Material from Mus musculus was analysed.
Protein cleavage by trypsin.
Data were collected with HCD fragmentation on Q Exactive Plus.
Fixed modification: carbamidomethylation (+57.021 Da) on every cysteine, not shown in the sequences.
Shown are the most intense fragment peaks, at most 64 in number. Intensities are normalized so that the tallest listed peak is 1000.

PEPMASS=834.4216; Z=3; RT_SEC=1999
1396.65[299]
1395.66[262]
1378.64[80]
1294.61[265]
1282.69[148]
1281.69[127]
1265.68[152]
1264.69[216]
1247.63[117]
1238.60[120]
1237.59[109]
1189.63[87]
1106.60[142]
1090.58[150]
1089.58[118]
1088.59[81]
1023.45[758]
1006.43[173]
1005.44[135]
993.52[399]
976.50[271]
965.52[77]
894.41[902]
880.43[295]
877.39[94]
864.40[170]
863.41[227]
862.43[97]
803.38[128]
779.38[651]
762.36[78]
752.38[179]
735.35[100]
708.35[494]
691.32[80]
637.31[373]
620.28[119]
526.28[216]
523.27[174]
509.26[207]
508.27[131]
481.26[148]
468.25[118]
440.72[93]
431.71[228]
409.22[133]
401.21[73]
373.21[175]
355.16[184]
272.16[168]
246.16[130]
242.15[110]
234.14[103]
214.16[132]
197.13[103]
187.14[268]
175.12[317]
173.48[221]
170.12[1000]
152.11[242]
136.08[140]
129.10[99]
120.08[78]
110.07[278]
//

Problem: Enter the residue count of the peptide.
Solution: It has 21 residues.

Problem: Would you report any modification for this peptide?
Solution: Yes (hydroxyisobutyrylation on K12).

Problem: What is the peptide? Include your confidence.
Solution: QLFHPEQLITGK[hydroxyisobutyryl]EDAANNYAR
Estimated probability: 90%

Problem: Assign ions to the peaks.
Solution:
y1+: 175.12
y2+: 246.16
y3+: 409.22
y4+: 523.27
y5+: 637.31
y6+: 708.35
y7+: 779.38
y8+: 894.41
y9+: 1023.45
y10+: 1237.59
y11+: 1294.61
y12+: 1395.66
b2+: 242.15
b4+: 526.28
b6+: 752.38
b7+: 880.43
b7++: 440.72
b8+: 993.52
b9+: 1106.60
b11+: 1264.69
y5-NH3+: 620.28
y6-NH3+: 691.32
y7-NH3+: 762.36
y8-NH3+: 877.39
y9-H2O+: 1005.44
y9-NH3+: 1006.43
y12-NH3+: 1378.64
b4-H2O+: 508.27
b4-NH3+: 509.26
b6-NH3+: 735.35
b7-H2O+: 862.43
b7-NH3+: 863.41
b7-H2O++: 431.71
b8-NH3+: 976.50
b9-H2O+: 1088.59
b9-NH3+: 1089.58
b10-H2O+: 1189.63
b11-NH3+: 1247.63
a2+: 214.16
int GK[hydroxyisobutyryl]: 272.16
int PEQ: 355.16
int TGK[hydroxyisobutyryl]: 373.21
int GK[hydroxyisobutyryl]E: 401.21
int PEQL: 468.25
imm(H): 110.07
imm(F): 120.08
imm(Y): 136.08
b9-NH3+ M+1: 1090.58
y10+ M+1: 1238.60